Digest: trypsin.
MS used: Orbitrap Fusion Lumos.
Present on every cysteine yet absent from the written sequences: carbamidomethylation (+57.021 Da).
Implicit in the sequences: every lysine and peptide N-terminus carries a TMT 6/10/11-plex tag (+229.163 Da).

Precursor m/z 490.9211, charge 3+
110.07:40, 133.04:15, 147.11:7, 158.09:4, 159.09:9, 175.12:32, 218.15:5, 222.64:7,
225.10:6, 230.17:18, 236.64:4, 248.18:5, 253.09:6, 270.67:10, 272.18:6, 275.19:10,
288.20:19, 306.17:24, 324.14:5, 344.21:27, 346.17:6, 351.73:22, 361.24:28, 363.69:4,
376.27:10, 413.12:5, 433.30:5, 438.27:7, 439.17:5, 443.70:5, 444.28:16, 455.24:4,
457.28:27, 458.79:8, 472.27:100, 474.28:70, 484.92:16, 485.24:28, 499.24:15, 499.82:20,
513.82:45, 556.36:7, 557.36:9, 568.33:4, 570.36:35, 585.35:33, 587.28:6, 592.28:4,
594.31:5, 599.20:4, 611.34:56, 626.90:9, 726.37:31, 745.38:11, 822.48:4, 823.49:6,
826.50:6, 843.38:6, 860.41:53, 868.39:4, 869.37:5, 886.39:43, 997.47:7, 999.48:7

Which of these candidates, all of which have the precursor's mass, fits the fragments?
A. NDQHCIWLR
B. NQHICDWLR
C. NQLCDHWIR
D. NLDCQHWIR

Option C, NQLCDHWIR. b and y ions matched to peaks: 7 for A, 9 for B, 18 for C and 10 for D.

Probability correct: 99%
Peak labels: 110.07 (imm H) | 133.04 (imm C(cam)) | 158.09 (y1-NH3) | 159.09 (imm W) | 175.12 (y1) | 225.10 (int. DH-CO) | 230.17 (intact tag) | 253.09 (int. DH) | 288.20 (y2) | 306.17 (y4++) | 324.14 (int. HW) | 344.21 (b1) | 363.69 (y5++) | 413.12 (int. CDH) | 439.17 (int. DHW) | 443.70 (y6++) | 444.28 (a2) | 455.24 (b2-NH3) | 472.27 (b2) | 474.28 (y3) | 484.92 (precursor-H2O+++) | 485.24 (precursor-NH3+++) | 499.24 (b6++) | 557.36 (a3) | 568.33 (b3-NH3) | 585.35 (b3) | 592.28 (b7++) | 594.31 (y4-NH3) | 599.20 (int. CDHW) | 611.34 (y4) | 726.37 (y5) | 745.38 (b4) | 843.38 (b5-NH3) | 860.41 (b5) | 868.39 (y6-H2O) | 869.37 (y6-NH3) | 886.39 (y6) | 997.47 (b6) | 999.48 (y7)